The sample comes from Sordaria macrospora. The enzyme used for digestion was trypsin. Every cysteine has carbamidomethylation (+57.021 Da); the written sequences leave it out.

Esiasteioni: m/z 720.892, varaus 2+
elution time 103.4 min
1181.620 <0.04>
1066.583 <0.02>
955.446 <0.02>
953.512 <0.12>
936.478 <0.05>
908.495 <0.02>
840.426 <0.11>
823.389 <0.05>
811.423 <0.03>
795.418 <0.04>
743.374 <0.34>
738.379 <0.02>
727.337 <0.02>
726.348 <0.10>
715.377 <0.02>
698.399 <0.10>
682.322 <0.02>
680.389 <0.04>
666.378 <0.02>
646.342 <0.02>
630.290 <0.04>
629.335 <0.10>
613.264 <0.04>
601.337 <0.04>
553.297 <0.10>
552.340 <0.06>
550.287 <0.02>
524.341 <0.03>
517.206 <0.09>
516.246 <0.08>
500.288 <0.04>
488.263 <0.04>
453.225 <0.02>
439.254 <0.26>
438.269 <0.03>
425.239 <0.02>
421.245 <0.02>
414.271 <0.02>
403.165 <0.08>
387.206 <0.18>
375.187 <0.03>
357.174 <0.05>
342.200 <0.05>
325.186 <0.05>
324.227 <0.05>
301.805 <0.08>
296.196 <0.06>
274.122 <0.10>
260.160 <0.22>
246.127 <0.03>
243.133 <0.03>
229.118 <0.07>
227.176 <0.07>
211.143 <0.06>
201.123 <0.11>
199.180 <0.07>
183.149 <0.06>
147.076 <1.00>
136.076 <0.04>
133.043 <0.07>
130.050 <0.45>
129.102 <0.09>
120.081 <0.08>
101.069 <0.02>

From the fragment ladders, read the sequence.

For precursor m/z 720.892 and charge 2+: neutral mass 1439.769 Da.

y series | from C-terminus | start H2O + H+ (19.018):
y1 147.076: +128.058 = Q
y2 260.160: +113.084 = L/I
y3 375.187: +115.027 = D
y4 488.263: +113.076 = L/I
y6 698.399: +210.136 = tentatively L/I + P, order unknown
From the final y ion to the full peptide (MH+): 742.38 = residues not identified by this step

b-ion series, N-terminus onward, starting at 1.007 (a proton):
b2 227.176: +226.169 = maybe L/I + L/I
b3 387.206: +160.030 = C(+57.02)
b4 500.288: +113.082 = L/I
b5 629.335: +129.047 = E
b6 743.374: +114.039 = N
b7 840.426: +97.052 = P
b8 953.512: +113.086 = L/I
b9 1066.583: +113.071 = L/I
b10 1181.620: +115.037 = D
The last b ion falls 241.15 short of MH+ minus water, which corresponds to tentatively L/I + Q, order unknown

From these steps alone: <gap 226.169>CLENPLLDLQ. Mass does not tell L from I, so L stands for either.

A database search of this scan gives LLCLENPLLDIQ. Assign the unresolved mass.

The gap of 226.169 is LL, calculated 226.168.
Total: 1439.769 Da calculated, 1439.769 Da from the precursor.

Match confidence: 99%
Ions assigned: 147.076 (y1); 260.160 (y2); 375.187 (y3); 488.263 (y4); 698.399 (y6); 227.176 (b2); 387.206 (b3); 500.288 (b4); 629.335 (b5); 743.374 (b6); 840.426 (b7); 953.512 (b8); 1066.583 (b9); 1181.620 (b10); 130.050 (y1-NH3); 243.133 (y2-NH3); 357.174 (y3-H2O); 680.389 (y6-H2O); 795.418 (y7-NH3); 726.348 (b6-NH3); 823.389 (b7-NH3); 936.478 (b8-NH3); 199.180 (a2); 601.337 (a5); 715.377 (a6); 183.149 (internal PL-CO); 201.123 (internal LD-CO); 211.143 (internal PL); 229.118 (internal LD); 246.127 (internal LC-CO); 274.122 (internal LC); 324.227 (internal PLL); 325.186 (internal NPL); 342.200 (internal LLD); 403.165 (internal CLE); 438.269 (internal NPLL); 439.254 (internal PLLD); 516.246 (internal LCLE); 517.206 (internal CLEN); 552.340 (internal PLLDI); 101.069 (imm. Q); 133.043 (imm. C(cam))